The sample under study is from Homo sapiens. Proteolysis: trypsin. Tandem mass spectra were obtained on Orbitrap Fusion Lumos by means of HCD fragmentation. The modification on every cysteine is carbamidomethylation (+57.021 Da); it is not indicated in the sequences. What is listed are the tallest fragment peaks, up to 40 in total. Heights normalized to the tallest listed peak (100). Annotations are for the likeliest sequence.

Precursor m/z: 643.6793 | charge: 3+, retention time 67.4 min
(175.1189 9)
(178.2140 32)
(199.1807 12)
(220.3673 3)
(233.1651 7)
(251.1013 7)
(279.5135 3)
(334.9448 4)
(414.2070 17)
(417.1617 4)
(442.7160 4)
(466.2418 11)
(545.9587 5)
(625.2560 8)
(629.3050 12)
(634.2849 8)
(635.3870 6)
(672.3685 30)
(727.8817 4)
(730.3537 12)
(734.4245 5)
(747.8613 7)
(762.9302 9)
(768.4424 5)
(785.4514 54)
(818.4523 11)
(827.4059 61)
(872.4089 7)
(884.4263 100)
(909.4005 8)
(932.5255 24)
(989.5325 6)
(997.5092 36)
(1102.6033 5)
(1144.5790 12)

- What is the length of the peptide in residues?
  Its length is 15 residues.

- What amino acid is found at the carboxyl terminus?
  That is arginine (R).

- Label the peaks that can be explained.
  175.1189: y1 +R
466.2418: y3 +YQ
629.3050: y4 +Y
730.3537: y5 +T
827.4059: y6 +P
414.2070: y6^2
884.4263: y7 +G
442.7160: y7^2
997.5092: y8 +I
1144.5790: y9 +F
672.3685: b5
785.4514: b6 +I
932.5255: b7 +F
727.8817: y12-18^2

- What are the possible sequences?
  * K[GG]ITSQIFIGPTYYQR, 0.99

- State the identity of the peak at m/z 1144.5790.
  Identity of m/z 1144.5790: y9 - the last 9 residues (FIGPTYYQR), charge 1+.

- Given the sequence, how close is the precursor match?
  Referenced to the computed m/z of 643.6791, the error is +0.2 ppm.

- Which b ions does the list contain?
  b5, b6 and b7.